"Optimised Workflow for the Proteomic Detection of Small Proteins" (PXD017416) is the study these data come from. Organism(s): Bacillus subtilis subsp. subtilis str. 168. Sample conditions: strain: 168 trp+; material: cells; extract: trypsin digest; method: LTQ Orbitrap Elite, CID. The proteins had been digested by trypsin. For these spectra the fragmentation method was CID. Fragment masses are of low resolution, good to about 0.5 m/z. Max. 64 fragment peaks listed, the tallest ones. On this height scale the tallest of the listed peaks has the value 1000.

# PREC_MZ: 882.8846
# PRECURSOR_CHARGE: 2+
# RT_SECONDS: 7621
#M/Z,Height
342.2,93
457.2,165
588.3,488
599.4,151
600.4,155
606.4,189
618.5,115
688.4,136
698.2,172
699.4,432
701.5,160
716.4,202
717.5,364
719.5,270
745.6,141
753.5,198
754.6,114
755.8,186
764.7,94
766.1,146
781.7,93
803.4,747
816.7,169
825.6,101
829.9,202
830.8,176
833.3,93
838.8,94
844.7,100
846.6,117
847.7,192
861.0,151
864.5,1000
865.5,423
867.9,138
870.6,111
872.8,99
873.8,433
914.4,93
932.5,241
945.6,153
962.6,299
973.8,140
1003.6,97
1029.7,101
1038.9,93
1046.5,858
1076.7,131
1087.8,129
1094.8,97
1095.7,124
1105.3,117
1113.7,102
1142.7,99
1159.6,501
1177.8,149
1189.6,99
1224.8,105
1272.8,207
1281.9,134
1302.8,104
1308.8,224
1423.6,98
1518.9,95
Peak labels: y2+ +WH = 342.2; y3+ +D = 457.2; y4+ +M = 588.3; y5+ +Q = 716.4; y6+ +S = 803.4; y7+ +E = 932.5; y8+ +N = 1046.5; y9+ +L = 1159.6; y10+ +L = 1272.8; y12++ +EE = 766.1; b5+ = 606.4; b6+ +L = 719.5; b8+ +NE = 962.6; b10+ +SQ = 1177.8; b11+ +M = 1308.8; b12+ +D = 1423.6; b8-NH3+ = 945.6; b6-H2O+ or y11++ = 701.5; precursor-H2O++ = 873.8
Candidates, best first:
1) SFEELLNESQMDWH (very high, 99%)
Monoisotopic mass: 1763.7461 Da; Share of listed intensity explained: 43%; Backbone bonds with an ion: 10 of 13; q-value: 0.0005; Taxon: Bacillus subtilis; Order not shown by the fragments: S1-F2, W13-H14